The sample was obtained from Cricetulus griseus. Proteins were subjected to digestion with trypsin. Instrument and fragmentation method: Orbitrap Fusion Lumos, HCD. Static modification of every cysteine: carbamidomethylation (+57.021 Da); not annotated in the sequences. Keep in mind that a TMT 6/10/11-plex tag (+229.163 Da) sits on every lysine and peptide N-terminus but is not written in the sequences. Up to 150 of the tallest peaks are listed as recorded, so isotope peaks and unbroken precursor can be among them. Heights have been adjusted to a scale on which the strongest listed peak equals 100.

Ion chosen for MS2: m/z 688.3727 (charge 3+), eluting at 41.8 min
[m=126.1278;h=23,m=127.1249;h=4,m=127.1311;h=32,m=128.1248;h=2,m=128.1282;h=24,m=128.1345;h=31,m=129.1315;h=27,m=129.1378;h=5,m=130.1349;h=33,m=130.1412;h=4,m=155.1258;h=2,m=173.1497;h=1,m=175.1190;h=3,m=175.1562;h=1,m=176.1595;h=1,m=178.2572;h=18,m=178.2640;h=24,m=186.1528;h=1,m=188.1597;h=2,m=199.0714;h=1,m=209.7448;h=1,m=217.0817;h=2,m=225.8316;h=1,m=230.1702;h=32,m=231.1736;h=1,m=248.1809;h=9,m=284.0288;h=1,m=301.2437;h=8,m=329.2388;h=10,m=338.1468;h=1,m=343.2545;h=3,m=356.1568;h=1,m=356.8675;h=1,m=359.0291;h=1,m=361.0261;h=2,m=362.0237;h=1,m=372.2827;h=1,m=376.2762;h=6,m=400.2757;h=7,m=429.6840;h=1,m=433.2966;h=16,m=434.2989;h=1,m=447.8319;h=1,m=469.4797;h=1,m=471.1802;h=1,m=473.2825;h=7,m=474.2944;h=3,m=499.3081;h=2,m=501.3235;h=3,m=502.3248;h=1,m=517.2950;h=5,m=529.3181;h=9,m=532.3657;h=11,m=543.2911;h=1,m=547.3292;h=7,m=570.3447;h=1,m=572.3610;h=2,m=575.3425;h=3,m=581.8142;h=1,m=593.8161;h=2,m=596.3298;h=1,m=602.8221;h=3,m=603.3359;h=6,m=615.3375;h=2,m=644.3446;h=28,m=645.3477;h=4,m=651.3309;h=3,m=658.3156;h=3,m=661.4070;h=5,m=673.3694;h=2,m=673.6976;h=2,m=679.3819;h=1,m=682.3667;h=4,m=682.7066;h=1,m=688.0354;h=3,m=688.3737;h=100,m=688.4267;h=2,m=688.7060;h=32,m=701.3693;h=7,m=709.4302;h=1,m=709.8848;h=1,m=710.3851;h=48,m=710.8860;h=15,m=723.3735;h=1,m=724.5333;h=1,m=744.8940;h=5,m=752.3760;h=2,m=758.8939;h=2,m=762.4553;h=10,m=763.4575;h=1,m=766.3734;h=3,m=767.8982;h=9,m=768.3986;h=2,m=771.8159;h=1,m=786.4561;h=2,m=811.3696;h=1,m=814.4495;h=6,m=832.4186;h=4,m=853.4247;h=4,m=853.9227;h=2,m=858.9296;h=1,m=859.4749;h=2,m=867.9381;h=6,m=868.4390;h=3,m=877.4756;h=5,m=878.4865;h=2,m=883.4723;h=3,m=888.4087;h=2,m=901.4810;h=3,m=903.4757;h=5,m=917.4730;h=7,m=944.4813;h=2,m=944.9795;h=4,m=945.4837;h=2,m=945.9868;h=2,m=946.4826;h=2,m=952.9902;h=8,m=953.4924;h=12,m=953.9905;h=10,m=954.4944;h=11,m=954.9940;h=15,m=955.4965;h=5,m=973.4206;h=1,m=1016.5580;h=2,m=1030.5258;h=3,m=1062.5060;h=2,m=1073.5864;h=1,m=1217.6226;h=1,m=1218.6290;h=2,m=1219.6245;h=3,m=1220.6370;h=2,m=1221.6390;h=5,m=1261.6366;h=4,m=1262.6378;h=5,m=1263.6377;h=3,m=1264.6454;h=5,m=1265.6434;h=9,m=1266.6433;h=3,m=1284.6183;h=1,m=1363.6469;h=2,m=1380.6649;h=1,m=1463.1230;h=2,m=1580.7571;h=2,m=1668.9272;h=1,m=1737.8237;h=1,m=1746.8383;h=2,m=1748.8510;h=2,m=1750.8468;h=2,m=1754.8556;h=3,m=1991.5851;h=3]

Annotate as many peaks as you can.
reporter ion (126.1278), reporter ion (127.1249), reporter ion (127.1311), reporter ion (128.1248), reporter ion (128.1282), reporter ion (128.1345), reporter ion (129.1315), reporter ion (129.1378), reporter ion (130.1349), reporter ion (130.1412), int(SE-H2O) (199.0714), int(SE) (217.0817), cleaved tag (230.1702), cleaved tag iso1 (231.1736), a1 (301.2437), b1 (329.2388), a2 (372.2827), y1 (376.2762), b2 (400.2757), y2 (433.2966), y2 iso1 (434.2989), a3 (501.3235), a3 iso1 (502.3248), y7^2 (517.2950), b3 (529.3181), y3 (532.3657), y8^2 (581.8142), b9^2 (593.8161), b4 (644.3446), b4 iso1 (645.3477), b10^2 (651.3309), y4 (661.4070), a5 (673.3694), p-H2O^3 (682.3667), p-H2O^3 iso1 (682.7066), p^3 (688.3737), p^3 iso1 (688.7060), b5 (701.3693), y11^2 (710.3851), y11^2 iso1 (710.8860), y12-H2O^2 (758.8939), y5 (762.4553), y5 iso1 (763.4575), b12^2 (766.3734), y12^2 (767.8982), y12^2 iso1 (768.3986), a6 (786.4561), b6 (814.4495), y13^2 (832.4186), y14-H2O^2 (858.9296), y6-H2O (859.4749), y14^2 (867.9381), y14^2 iso1 (868.4390), y6 (877.4756), y6 iso1 (878.4865), b7-H2O (883.4723), b7 (901.4810), y7-NH3 (1016.5580), b8 (1030.5258), b10-NH3 (1284.6183)

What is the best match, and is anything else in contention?
VAEN[+0.9840]GLSERDTEVGK [99%]

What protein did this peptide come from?
[histone H3]-lysine(9) N-methyltransferase (Ehmt1, A0A8C2QCS3), residues 106 to 120 (other genes whose proteins hold it: 1).